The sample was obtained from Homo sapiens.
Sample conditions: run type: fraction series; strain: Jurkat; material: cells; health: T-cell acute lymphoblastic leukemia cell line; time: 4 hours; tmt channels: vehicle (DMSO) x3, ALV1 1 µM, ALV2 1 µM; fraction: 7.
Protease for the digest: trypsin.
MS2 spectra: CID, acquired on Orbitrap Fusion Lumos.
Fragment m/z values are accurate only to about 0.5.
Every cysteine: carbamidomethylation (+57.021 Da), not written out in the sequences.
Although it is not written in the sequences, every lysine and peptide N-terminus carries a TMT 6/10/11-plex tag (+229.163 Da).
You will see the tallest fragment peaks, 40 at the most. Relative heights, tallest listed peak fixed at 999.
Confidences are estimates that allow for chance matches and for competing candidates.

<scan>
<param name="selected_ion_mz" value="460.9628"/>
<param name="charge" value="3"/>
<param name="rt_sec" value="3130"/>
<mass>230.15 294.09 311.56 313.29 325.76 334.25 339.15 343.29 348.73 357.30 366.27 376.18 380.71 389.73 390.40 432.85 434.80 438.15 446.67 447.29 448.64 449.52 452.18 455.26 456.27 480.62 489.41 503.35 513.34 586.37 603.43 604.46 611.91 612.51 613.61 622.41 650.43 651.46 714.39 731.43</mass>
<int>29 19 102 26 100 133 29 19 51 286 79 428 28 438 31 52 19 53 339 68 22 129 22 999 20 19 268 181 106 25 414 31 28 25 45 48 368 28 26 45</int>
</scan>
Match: LLGHQNLK (confidence 0.99)
Mods: only the fixed ones
Chemical formula: C57[13C]8H111N15[15N]2O15
Calculated mass: 1379.8655 Da
Share of listed intensity explained: 75%
Bonds covered: 6 of 7
Precursor neutral mass: 1379.867 Da
Order not fixed by the main ion series: L2-G3
Assignments: b4^2+ (325.76), b1 (343.29), y4^2+ (366.27), y1 (376.18), b5^2+ (389.73), b6^2+ (446.67), p-18^3+ (455.26), y2 (489.41), b7^2+ (503.35), b3 (513.34), y3-17 (586.37), y3 (603.43), y3 isotope (604.46), b4 (650.43), b4 isotope (651.46), y4-17 (714.39), y4 (731.43)